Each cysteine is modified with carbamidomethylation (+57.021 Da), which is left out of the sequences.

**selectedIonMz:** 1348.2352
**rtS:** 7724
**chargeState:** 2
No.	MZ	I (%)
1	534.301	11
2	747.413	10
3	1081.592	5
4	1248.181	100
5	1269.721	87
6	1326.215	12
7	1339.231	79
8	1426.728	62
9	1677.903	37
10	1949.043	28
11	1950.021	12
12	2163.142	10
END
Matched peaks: y12 (1269.721) | y16 (1677.903) | y19 (1949.043) | y21++ (1081.592) | y24++ (1248.181) | b5 (534.301) | b7 (747.413) | b14 (1426.728) | prec-H2O++ (1339.231)
Ranked matches:
  SLPHVNVGTIGHVDHGKTTLTAALTR	tentative, 60%
Observed mass: 2694.456 Da

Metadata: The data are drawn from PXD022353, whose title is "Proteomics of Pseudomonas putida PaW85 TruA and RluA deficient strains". Species of origin: Pseudomonas putida KT2440. Sample conditions: strain: PaW85 (KT2440 isogenic); material: whole cells; genotype: truA deletion; medium: M9 glucose + casamino acids; time: mid-log phase. Protease used: trypsin. The experiment used LTQ Orbitrap XL as its mass spectrometer.